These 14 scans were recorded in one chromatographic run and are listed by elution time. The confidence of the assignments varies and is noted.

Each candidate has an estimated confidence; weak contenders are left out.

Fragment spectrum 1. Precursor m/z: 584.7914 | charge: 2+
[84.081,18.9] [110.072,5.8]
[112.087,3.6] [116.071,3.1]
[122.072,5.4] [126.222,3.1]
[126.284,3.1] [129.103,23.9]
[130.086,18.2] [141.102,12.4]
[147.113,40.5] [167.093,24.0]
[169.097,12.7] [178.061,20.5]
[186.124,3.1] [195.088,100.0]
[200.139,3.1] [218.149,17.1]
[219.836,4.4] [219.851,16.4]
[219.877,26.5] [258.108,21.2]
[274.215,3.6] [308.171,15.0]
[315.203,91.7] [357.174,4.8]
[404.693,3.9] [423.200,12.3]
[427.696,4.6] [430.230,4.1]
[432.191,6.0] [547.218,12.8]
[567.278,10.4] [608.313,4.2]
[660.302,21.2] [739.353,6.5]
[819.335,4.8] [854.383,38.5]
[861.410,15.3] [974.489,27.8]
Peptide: GHLDK[Carbamidomethyl]MDPAK
Certainty: 75%
Other candidates: n/a
Ion assignments: {"y1": 147.113, "y2": 218.149, "y3": 315.203, "y4": 430.230, "y7": 861.410, "y8": 974.489, "b2": 195.088, "b3": 308.171, "b4": 423.200, "b5": 608.313, "b6": 739.353, "b7": 854.383, "b7++": 427.696, "y1-H2O": 129.103, "y1-NH3": 130.086, "y2-H2O": 200.139, "a2": 167.093, "internal PA-CO": 141.102, "internal PA": 169.097, "internal DK[Carbamidomethyl]M": 432.191, "internal DK[Carbamidomethyl]MD": 547.218, "immonium K-NH3": 84.081, "immonium H": 110.072}

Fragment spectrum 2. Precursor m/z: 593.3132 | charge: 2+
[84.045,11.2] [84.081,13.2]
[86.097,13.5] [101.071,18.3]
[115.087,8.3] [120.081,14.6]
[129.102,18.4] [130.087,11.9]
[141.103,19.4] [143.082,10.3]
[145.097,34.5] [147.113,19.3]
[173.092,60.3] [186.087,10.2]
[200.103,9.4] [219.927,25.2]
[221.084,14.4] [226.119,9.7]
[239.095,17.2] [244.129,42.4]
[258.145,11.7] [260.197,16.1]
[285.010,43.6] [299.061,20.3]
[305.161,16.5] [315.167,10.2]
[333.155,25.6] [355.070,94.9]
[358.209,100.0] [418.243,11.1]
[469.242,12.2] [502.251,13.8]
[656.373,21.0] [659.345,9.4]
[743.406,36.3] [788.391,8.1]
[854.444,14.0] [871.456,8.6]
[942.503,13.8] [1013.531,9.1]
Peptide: TAAAQSGLQPGGK
Certainty: 99%
Other candidates: n/a
Mods: none | Molecular formula: C49H84N16O18 | Order not shown by the fragments: T1-A2, G7-Q9, P10-G12
Ion assignments: {"y1": 147.113, "y4": 358.209, "y7": 656.373, "y8": 743.406, "y9": 871.456, "y10": 942.503, "y11": 1013.531, "b2": 173.092, "b3": 244.129, "b4": 315.167, "y1-H2O": 129.102, "y1-NH3": 130.087, "y5-NH3": 469.242, "y9-NH3": 854.444, "b3-H2O": 226.119, "a2": 145.097, "internal AA-CO": 115.087, "internal AA": 143.082, "internal AQ": 200.103, "internal SGL": 258.145, "immonium Q-NH3": 84.045, "immonium K-NH3": 84.081, "immonium L/I": 86.097, "immonium Q": 101.071}

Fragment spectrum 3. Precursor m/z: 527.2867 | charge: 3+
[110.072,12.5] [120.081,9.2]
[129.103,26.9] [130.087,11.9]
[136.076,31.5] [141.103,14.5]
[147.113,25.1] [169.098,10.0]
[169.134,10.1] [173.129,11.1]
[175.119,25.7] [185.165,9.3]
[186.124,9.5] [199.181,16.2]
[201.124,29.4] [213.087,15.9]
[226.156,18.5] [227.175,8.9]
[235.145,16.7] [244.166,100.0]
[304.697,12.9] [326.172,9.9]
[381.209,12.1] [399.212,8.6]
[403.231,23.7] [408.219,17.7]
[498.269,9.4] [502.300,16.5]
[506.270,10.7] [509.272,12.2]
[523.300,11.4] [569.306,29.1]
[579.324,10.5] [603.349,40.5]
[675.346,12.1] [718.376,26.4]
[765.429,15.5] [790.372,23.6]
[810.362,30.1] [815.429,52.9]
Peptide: VTK[Carbamidomethyl]HLEPDTVVER
Certainty: 45%
Other candidates: VTKH[Carbamidomethyl]LEPDTVVER, 20%
These differ only in where the modification sits.
Ion assignments, taking the likeliest candidate: {"y1": 175.119, "y3": 403.231, "y4": 502.300, "y5": 603.349, "y6": 718.376, "y7": 815.429, "y7++": 408.219, "b2": 201.124, "b4": 523.300, "b6": 765.429, "y7-H2O++": 399.212, "b4-NH3": 506.270, "a2": 173.129, "immonium H": 110.072}

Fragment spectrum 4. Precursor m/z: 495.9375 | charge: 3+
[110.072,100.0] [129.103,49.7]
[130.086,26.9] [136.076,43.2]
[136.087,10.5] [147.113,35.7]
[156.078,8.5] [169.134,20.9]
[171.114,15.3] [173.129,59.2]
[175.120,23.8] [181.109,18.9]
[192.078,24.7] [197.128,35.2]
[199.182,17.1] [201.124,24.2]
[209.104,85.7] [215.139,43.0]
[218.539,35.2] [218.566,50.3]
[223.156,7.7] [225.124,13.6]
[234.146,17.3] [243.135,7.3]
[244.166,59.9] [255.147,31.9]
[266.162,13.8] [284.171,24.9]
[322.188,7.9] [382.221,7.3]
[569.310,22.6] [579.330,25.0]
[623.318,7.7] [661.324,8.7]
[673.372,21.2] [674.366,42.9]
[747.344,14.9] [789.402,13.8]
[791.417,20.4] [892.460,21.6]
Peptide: AHISVSHIQIDHK picked at isotope +1
Certainty: 80%
Other candidates: n/a
Ion assignments: {"y1": 147.113, "y2": 284.171, "b2": 209.104, "b3": 322.188, "y1-H2O": 129.103, "y1-NH3": 130.086, "y2-H2O": 266.162, "y5-NH3": 623.318, "b12-NH3++": 661.324, "a2": 181.109, "immonium H": 110.072}

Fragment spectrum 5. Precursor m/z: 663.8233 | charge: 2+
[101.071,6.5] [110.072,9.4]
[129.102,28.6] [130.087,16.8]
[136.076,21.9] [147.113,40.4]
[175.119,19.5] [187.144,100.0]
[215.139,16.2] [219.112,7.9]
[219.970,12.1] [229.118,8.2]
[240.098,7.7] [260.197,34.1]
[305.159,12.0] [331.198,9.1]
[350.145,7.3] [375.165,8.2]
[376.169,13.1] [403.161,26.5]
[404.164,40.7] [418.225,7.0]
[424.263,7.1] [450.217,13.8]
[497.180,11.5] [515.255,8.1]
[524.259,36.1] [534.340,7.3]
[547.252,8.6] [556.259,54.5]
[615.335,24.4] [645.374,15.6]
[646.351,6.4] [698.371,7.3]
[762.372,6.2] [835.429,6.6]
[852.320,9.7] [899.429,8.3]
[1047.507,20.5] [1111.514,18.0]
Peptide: TLPDHM[Oxidation]PEELK picked at isotope +1
Certainty: 99%
Other candidates: n/a
Mods: oxidation on M6 | Molecular formula: C57H92N14O20S | Order not shown by the fragments: T1-L2, P3-D4, P7-E9
Ion assignments: {"y1": 147.113, "y2": 260.197, "y5": 615.335, "y6": 762.372, "y7": 899.429, "y7++": 450.217, "y9": 1111.514, "y9++": 556.259, "b2": 215.139, "y1-H2O": 129.102, "y1-NH3": 130.087, "y6-CH4SO": 698.371, "y7-CH4SO": 835.429, "y9-CH4SO": 1047.507, "y9-CH4SO++": 524.259, "y9-H2O++": 547.252, "a2": 187.144, "internal PDH": 350.145, "internal PDHM[Oxidation]": 497.180, "immonium H": 110.072}

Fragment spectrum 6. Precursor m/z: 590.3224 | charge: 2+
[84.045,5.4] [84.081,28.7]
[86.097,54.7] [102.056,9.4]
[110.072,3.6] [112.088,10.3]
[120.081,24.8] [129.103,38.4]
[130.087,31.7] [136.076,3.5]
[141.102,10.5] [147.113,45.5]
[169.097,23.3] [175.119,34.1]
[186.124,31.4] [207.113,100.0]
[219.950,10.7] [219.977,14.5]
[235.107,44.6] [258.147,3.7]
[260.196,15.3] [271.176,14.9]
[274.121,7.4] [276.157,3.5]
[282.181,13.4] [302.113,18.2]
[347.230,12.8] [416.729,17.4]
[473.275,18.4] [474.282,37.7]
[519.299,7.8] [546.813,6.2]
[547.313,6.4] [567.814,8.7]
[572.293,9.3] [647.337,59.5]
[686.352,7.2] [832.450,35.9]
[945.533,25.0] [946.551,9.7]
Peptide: SFLK[Carbamidomethyl]GNESLK
Certainty: 75%
Other candidates: n/a
Ion assignments: {"y1": 147.113, "y2": 260.196, "y3": 347.230, "y6": 647.337, "y7": 832.450, "y7++": 416.729, "y8": 945.533, "y8++": 473.275, "y9++": 546.813, "b2": 235.107, "y1-H2O": 129.103, "y1-NH3": 130.087, "b6-H2O": 686.352, "a2": 207.113, "immonium E-H2O": 84.045, "immonium K-NH3": 84.081, "immonium L/I": 86.097, "immonium E": 102.056, "immonium F": 120.081, "y9++ isotope": 547.313}

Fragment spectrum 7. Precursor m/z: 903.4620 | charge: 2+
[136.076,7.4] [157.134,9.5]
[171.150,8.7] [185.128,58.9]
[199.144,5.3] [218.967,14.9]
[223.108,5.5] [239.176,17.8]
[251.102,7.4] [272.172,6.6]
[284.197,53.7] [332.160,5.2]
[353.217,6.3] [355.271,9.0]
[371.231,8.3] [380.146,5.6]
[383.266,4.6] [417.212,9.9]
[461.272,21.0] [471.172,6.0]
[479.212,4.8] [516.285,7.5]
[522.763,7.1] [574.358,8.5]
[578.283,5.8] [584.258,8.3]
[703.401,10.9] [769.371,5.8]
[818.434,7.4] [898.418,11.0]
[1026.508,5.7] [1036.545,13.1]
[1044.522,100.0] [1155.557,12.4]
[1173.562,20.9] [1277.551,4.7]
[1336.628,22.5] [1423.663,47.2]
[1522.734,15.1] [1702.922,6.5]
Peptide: IAVVSYEPEDEIK[Carbamidomethyl]EK
Certainty: 60%
Other candidates: IAVVSYEPEDEIKE[Carbamidomethyl]K, 10%
These differ only in where the modification sits.
Ion assignments, taking the likeliest candidate: {"y3": 461.272, "y4": 574.358, "y5": 703.401, "y6": 818.434, "y8": 1044.522, "y8++": 522.763, "y9": 1173.562, "y10": 1336.628, "y11": 1423.663, "y12": 1522.734, "b2": 185.128, "b3": 284.197, "b4": 383.266, "y8-H2O": 1026.508, "y9-H2O": 1155.557, "y9-H2O++": 578.283, "a2": 157.134, "a4": 355.271, "internal VV-CO": 171.150, "internal VV": 199.144, "internal SY-CO": 223.108, "internal SY": 251.102, "internal SYE": 380.146, "internal EPED": 471.172, "internal VSYE": 479.212, "internal PEDEI": 584.258, "internal PEDEIK[Carbamidomethyl]": 769.371, "immonium Y": 136.076}

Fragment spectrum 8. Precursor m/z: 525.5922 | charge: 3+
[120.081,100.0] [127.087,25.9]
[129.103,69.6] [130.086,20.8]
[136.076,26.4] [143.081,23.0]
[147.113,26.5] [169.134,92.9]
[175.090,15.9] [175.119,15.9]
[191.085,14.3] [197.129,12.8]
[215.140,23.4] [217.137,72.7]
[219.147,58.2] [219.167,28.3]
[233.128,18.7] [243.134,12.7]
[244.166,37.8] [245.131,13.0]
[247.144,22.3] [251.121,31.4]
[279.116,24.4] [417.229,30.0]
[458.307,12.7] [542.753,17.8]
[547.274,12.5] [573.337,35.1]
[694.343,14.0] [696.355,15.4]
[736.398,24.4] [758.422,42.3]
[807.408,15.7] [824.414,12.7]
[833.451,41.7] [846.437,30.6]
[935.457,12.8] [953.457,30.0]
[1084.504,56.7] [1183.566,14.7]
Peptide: IMFVMEQEEYKK
Certainty: 99%
Other candidates: n/a
Mods: none | Molecular formula: C71H111N15O21S2 | Order not shown by the fragments: I1-M2, E8-K11
Ion assignments: {"y1": 147.113, "y5": 696.355, "y6": 824.414, "y7": 953.457, "y8": 1084.504, "y8++": 542.753, "y9": 1183.566, "b2": 245.131, "y1-H2O": 129.103, "y1-NH3": 130.086, "a2": 217.137, "immonium F": 120.081, "immonium Y": 136.076}

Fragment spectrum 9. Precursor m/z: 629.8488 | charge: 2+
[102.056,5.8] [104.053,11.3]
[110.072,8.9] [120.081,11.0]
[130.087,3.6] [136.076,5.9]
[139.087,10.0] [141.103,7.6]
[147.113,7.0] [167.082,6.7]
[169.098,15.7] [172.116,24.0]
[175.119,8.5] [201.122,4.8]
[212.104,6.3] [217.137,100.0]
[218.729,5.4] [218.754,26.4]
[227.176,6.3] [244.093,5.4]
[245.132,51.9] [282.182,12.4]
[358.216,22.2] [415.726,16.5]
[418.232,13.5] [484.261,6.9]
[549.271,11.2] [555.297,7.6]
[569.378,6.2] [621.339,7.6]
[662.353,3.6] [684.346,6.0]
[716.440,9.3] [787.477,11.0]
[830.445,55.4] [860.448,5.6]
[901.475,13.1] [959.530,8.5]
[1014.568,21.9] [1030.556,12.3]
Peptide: MILAPAIMAAEK
Certainty: 99%
Other candidates: n/a
Mods: none | Molecular formula: C56H99N13O15S2 | Order not shown by the fragments: M1-I2, P5-A6, A9-E11
Ion assignments: {"y1": 147.113, "y4": 418.232, "y5": 549.271, "y6": 662.353, "y8": 830.445, "y8++": 415.726, "y9": 901.475, "y10": 1014.568, "b2": 245.132, "b3": 358.216, "y1-NH3": 130.087, "a2": 217.137, "precursor-NH3++": 621.339, "internal AP-CO": 141.103, "internal AP": 169.098, "internal IL": 227.176, "internal LAP": 282.182, "internal PAIMA": 484.261, "internal PAIMAA": 555.297, "immonium E": 102.056, "immonium M": 104.053}

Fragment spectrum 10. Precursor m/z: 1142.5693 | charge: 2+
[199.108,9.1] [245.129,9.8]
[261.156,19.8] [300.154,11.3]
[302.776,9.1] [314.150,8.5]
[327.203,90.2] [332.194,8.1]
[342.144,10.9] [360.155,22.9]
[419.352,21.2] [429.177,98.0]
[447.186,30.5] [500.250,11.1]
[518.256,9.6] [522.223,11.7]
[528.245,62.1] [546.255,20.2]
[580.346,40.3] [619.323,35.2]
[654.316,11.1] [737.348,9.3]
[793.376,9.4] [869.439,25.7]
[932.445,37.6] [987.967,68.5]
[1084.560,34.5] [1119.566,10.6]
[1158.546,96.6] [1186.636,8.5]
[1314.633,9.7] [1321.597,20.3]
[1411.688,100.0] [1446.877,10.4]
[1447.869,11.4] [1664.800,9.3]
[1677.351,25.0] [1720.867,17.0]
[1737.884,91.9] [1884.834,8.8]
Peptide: DPFSVPTKPGVPEPTDWTANK picked at isotope +1
Certainty: 99%
Other candidates: n/a
Mods: none | Molecular formula: C104H155N25O33 | Order not shown by the fragments: P2-F3, P6-K8, G10-V11, P12-E13, P14-D16, W17-T18, N20-K21
Ion assignments: {"y2": 261.156, "y3": 332.194, "y5": 619.323, "y8": 932.445, "y10": 1158.546, "y12": 1314.633, "y13": 1411.688, "y16": 1737.884, "y16++": 869.439, "y20++": 1084.560, "b3": 360.155, "b4": 447.186, "b5": 546.255, "b16": 1664.800, "y16-NH3": 1720.867, "b3-H2O": 342.144, "b4-H2O": 429.177, "b5-H2O": 528.245, "internal PT": 199.108, "internal PF": 245.129, "internal PTK": 327.203, "internal PTKPGV": 580.346}

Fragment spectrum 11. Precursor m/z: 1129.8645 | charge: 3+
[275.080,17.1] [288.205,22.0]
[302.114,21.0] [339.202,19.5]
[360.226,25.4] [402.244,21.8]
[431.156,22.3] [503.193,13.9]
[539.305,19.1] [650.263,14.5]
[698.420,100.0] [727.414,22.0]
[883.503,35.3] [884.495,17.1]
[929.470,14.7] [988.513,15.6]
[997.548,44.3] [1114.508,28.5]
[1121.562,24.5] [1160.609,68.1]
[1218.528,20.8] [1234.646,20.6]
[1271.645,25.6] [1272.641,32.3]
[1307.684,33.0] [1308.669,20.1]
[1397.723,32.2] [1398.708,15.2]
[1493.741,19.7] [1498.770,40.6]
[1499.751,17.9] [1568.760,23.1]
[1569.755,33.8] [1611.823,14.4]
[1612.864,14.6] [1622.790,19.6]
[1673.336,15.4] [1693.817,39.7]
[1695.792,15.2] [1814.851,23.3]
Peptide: FEC[Carbamidomethyl]NVEPARDPTM[Oxidation]SIEWFYNGQPLQAAAK picked at isotope +2
Certainty: 90%
Other candidates: n/a
Mods: carbamidomethylation on C3 and oxidation on M13 | Molecular formula: C150H221N39O47S2 | Order not shown by the fragments: F1-V5, E6-D10, P11-I15, G21-Q22, P23-Q25, A26-K29
Ion assignments: {"y4": 360.226, "y7": 698.420, "y9": 883.503, "y10": 997.548, "y11": 1160.609, "y12": 1307.684, "y13": 1493.741, "y14": 1622.790, "b5": 650.263, "b10": 1218.528, "internal QPL": 339.202, "internal EC[Carbamidomethyl]NV": 503.193}

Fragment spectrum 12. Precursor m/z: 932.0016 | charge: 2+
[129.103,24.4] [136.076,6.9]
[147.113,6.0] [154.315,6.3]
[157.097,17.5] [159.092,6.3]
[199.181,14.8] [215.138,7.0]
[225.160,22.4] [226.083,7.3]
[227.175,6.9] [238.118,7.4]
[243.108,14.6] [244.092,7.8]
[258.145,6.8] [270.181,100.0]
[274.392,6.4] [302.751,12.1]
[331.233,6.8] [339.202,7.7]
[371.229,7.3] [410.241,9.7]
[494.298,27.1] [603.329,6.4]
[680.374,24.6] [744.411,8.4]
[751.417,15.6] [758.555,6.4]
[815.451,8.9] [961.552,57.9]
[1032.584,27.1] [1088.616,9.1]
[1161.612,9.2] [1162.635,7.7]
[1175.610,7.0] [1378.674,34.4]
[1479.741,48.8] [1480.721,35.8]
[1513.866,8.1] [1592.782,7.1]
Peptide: GVLITGC[Carbamidomethyl]EAPLAWYLAK picked at isotope +1
Certainty: 99%
Other candidates: n/a
Mods: carbamidomethylation on C7 | Molecular formula: C87H136N20O23S | Order not shown by the fragments: G1-V2, G6-C7, P10-L11, L15-A16
Ion assignments: {"y1": 147.113, "y3": 331.233, "y4": 494.298, "y5": 680.374, "y6": 751.417, "y8": 961.552, "y9": 1032.584, "y10": 1161.612, "y12": 1378.674, "y13": 1479.741, "b2": 157.097, "b3": 270.181, "a2": 129.103, "internal LI-CO": 199.181, "internal IT": 215.138, "internal LI": 227.175, "internal PLAWYL": 744.411, "immonium Y": 136.076, "immonium W": 159.092}

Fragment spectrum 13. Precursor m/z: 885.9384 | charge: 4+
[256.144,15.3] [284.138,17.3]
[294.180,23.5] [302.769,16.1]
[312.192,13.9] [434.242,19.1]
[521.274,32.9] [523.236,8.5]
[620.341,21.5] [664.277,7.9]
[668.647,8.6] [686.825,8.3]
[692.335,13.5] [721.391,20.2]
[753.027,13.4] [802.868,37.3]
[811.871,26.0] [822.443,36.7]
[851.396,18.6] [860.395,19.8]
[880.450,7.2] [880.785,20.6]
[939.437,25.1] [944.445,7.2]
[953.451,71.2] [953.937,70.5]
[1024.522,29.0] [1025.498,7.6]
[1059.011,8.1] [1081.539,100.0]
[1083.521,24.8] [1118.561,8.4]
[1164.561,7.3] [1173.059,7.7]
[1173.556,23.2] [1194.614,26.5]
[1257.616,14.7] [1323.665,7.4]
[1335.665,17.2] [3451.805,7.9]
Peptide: STHSNHPFHLVDYSPWPLTGAIGAMTTVSGMVK picked at isotope +2
Certainty: 90%
Other candidates: n/a
Mods: none | Molecular formula: C159H240N42O46S2 | Order not shown by the fragments: S1-H6, P7-H9, L10-V11, Y13-S14, P17-A21, A24-M25, G30-K33
Ion assignments: {"y4": 434.242, "y5": 521.274, "y6": 620.341, "y7": 721.391, "y8": 822.443, "y10": 1024.522, "y11": 1081.539, "y12": 1194.614, "b6": 664.277, "b9++": 523.236, "b11": 1257.616, "b12++": 686.825, "b14++": 811.871, "b15++": 860.395, "b16++": 953.451, "b21++": 1173.059, "b14-H2O++": 802.868, "b15-H2O++": 851.396, "b16-H2O++": 944.445, "b21-NH3++": 1164.561, "internal PW-CO": 256.144, "internal PW": 284.138, "internal PLT-H2O": 294.180, "internal PLT": 312.192, "b21++ isotope": 1173.556}

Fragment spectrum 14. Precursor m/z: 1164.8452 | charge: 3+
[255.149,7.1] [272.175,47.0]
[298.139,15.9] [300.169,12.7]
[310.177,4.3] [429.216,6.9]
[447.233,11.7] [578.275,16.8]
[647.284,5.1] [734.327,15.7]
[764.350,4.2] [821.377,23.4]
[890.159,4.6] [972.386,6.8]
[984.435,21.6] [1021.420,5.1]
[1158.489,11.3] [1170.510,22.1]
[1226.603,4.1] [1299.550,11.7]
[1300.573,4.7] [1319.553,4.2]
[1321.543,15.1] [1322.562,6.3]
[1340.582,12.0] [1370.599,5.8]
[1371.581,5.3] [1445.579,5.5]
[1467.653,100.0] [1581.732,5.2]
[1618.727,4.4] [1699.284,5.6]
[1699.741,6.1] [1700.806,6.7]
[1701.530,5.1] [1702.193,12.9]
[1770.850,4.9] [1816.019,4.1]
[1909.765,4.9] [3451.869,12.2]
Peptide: WIEFAPHVNM[Oxidation]DYDGSMIPAEWYGWMHYK picked at isotope +3
Certainty: 55%
Other candidates: WIEFAPHVNMDYDGSM[Oxidation]IPAEWYGWMHYK picked at isotope +3, 30%
These differ only in where the modification sits.
Ion assignments, taking the likeliest candidate: {"y2": 310.177, "y3": 447.233, "y4": 578.275, "y5": 764.350, "y6": 821.377, "y7": 984.435, "y8": 1170.510, "y9": 1299.550, "y10": 1370.599, "y11": 1467.653, "y11++": 734.327, "b2": 300.169, "b3": 429.216, "b16": 1909.765, "a2": 272.175, "internal PAE": 298.139, "internal PAEWY": 647.284}

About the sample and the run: The biological material was derived from Drosophila melanogaster. Conditions of this sample: material: flight muscle. enzyme=trypsin. The peptide ions were fragmented by HCD; the mass spectrometer was Q Exactive HF.